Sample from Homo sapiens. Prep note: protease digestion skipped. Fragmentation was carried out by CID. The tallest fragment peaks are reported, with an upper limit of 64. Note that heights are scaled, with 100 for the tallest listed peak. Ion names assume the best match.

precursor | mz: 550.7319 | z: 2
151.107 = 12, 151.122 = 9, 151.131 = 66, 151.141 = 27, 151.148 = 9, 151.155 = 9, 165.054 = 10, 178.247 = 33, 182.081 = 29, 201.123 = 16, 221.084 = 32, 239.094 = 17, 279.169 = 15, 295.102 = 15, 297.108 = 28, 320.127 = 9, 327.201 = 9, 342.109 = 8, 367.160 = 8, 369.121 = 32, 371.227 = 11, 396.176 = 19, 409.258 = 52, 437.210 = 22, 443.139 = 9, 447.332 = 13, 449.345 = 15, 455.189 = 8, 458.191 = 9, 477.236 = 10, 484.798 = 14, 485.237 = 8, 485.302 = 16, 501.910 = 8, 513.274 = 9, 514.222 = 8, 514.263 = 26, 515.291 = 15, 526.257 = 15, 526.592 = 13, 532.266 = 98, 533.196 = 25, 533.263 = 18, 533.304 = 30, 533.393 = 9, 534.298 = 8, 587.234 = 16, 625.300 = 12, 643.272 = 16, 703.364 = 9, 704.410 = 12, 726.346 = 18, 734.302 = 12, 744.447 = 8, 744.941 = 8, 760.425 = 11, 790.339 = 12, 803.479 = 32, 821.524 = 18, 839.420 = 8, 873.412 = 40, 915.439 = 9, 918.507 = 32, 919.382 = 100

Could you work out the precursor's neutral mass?
Evaluating 2 × (m/z − 1.00728) gives 1099.449 Da.

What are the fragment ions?
ion	m/z
y1	182.08
b4	367.16
y3	458.19
y4	587.23
b6	643.27
y5	734.30
b7	790.34
b8	919.38

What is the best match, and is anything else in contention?
[Gln->pyro-Glu]-QPGTFEFEY (very high, 99%)

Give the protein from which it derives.
Paraspeckle component 1 (PSPC1, Q8WXF1), residues 267 to 275.

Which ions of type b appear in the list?
b4, b6, b7 and b8.

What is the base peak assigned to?
Ion: b8. m/z: 919.382. Corresponds to the first 8 residues (QPGTFEFE), charge 1+.